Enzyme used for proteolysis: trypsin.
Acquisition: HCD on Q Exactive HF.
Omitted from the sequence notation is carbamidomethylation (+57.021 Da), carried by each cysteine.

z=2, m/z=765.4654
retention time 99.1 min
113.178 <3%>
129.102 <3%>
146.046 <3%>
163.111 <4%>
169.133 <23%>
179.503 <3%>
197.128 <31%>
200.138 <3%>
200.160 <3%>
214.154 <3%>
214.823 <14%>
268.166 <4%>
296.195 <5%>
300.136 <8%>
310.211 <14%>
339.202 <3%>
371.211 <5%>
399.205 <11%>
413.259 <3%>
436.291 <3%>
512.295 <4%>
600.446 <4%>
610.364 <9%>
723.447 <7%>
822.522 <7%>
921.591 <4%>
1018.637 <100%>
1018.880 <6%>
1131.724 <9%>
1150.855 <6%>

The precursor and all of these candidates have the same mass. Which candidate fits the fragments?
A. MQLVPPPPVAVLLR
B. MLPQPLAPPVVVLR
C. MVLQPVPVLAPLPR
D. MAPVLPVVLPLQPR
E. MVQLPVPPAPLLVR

Choice D (MAPVLPVVLPLQPR).

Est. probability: 0.99
Assigned peaks: [(610.364, "y5"), (723.447, "y6"), (822.522, "y7"), (921.591, "y8"), (1018.637, "y9"), (1131.724, "y10"), (300.136, "b3"), (399.205, "b4"), (512.295, "b5"), (371.211, "a4"), (169.133, "internal-PV-CO"), (197.128, "internal-PV"), (268.166, "internal-APV"), (296.195, "internal-PVV"), (310.211, "internal-PVL"), (339.202, "internal-PLQ")]